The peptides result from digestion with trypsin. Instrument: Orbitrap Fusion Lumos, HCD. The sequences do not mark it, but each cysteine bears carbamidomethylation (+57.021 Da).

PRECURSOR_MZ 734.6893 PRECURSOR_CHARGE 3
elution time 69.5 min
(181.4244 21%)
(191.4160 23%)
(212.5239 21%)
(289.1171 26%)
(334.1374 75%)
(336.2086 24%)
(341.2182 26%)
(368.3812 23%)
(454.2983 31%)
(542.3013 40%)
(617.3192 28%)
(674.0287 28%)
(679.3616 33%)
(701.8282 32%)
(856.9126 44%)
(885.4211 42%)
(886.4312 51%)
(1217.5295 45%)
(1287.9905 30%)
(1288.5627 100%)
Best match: DAFVGPTLIAYS(fo)MEHPGAAAR, outside chance
Neutral mass: 2201.046 Da
Labelled peaks: b3 at 334.1374, y6 at 542.3013, y7 at 679.3616, y16^2 at 856.9126, y17^2 at 885.4211, y11 at 1217.5295, y12 at 1288.5627